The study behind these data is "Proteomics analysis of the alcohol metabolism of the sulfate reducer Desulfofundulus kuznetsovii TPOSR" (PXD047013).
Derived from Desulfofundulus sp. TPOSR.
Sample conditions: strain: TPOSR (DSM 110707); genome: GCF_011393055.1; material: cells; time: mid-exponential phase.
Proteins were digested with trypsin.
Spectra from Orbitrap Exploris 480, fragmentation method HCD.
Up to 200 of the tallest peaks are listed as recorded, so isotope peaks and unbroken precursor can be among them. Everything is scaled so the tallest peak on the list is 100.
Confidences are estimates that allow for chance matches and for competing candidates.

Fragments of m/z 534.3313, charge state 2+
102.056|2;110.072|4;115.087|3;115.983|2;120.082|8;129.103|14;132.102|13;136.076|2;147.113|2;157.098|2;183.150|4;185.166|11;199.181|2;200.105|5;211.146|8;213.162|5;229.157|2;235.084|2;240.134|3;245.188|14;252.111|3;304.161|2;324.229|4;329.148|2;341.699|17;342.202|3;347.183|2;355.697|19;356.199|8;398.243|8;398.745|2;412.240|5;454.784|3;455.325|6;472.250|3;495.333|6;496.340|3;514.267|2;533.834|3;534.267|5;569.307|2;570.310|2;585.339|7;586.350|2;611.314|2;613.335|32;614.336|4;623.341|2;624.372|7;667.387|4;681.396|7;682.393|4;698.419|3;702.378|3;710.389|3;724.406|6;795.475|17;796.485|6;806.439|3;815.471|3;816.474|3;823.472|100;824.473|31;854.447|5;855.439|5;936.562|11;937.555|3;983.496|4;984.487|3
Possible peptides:
* AQEKGVPLIL, probability 0.99
Molecular formula: C49H86N12O14 | Calculated monoisotopic mass: 1066.6386 Da | Precursor error: +8.8 ppm | Explained intensity: 65% | Bonds covered: 7 of 9 | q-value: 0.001 | Protein: DRTGG domain-containing protein (SAMN02745219_01242, A0A1M6EMC6) | Location: 292-301 | Cleavage: one end was not made by the enzyme | Order not shown by the fragments: A1-Q2, K4-G5
Annotated peaks: 823.472 b8; 613.335 b6; 824.473 b8+i; 355.697 b7²⁺; 795.475 a8; 129.103 GV-CO internal; 245.188 y2; 132.102 y1; 936.562 b9; 356.199 b7²⁺+i; 211.146 PL internal; 585.339 a6; 455.325 y4; 412.240 b8²⁺; 200.105 b2; 183.150 PL-CO internal; 614.336 b6+i; 682.393 a7; 324.229 PLI internal; 710.389 b7; 806.439 b8-NH3; 102.056 imm(E); 329.148 b3; 157.098 GV internal; 514.267 b5; 347.183 b7-NH3²⁺